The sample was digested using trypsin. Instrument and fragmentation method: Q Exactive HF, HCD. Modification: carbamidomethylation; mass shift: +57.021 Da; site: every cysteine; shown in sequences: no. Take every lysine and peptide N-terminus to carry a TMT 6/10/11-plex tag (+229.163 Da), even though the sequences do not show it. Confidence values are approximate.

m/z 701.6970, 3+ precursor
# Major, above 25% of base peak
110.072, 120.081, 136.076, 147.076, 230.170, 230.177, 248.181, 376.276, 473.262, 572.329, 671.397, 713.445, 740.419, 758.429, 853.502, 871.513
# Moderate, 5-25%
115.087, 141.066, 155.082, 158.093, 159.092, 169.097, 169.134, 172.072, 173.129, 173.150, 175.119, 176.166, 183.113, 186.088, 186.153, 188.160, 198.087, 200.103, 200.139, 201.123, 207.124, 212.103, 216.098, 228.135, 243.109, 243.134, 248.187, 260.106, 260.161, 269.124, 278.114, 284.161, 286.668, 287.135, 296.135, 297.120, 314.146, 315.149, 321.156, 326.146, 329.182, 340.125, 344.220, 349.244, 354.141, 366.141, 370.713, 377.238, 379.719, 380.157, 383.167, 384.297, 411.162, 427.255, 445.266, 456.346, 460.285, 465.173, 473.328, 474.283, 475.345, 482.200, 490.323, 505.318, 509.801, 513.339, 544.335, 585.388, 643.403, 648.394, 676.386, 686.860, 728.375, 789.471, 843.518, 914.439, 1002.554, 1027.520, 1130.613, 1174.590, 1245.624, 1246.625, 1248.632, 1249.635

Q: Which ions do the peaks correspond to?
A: 758.429: b5, 230.170: tag ion, 740.419: b5-H2O, 572.329: b3, 147.076: y1, 671.397: b4, 871.513: b6, 473.262: b2, 853.502: b6-H2O, 269.124: ATN-H2O internal, 1002.554: b7, 260.161: y2, 243.109: ANG internal, 186.088: GAG internal, 843.518: a6, 1130.613: b8, 544.335: a3, 445.266: a2, 643.403: a4, 329.182: TNL internal, 287.135: ATN internal, 344.220: b1, 243.134: y2-NH3, 314.146: QAN internal

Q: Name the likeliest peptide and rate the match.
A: NEVVSLMQANGAGGATNLQ
Confidence: very strong

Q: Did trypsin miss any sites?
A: Missed sites: 0.

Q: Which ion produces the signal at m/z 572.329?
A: The ion observed at m/z 572.329 is b3. It represents the first 3 residues (NEV), charge 1+.

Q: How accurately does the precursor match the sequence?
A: theoretical_mz=701.6949; error=+3.0 ppm.